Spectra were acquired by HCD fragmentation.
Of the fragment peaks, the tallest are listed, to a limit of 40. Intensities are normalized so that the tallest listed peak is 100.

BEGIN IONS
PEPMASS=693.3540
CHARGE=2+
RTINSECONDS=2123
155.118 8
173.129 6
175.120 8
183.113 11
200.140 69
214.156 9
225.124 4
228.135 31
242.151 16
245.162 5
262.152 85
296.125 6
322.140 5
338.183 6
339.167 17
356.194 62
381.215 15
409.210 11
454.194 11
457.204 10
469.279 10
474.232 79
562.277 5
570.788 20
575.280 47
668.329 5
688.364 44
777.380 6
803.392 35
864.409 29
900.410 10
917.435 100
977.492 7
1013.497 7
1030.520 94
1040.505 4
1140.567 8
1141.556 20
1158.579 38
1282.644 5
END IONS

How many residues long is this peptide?
Its length is 12 residues.

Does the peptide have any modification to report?
Modifications to report: none.

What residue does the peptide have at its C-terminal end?
Residue: arginine (R).

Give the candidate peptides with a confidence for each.
NLQLNDLTPDSR
Certainty: 0.99

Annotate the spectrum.
917.435 [y8] | 1030.520 [y9] | 262.152 [y2] | 474.232 [y4] | 200.140 [a2] | 356.194 [b3] | 575.280 [y5] | 688.364 [y6] | 1158.579 [y10] | 803.392 [y7] | 228.135 [b2] | 1141.556 [y10-NH3] | 570.788 [y10-H2O^2+] | 339.167 [b3-NH3] | 242.151 [internal LQ] | 469.279 [b4] | 457.204 [y4-NH3] | 900.410 [y8-NH3] | 214.156 [internal LQ-CO] | 1140.567 [y10-H2O] | 175.120 [y1] | 1013.497 [y9-NH3] | 338.183 [b3-H2O]

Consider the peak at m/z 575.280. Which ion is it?
The ion y5 gives the peak at m/z 575.280; it corresponds to the last 5 residues (TPDSR), charge 1+.

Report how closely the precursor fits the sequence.
We calculate m/z 693.3546, so the error is -0.9 ppm.

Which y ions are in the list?
y1, y2, y4, y5, y6, y7, y8, y9 and y10.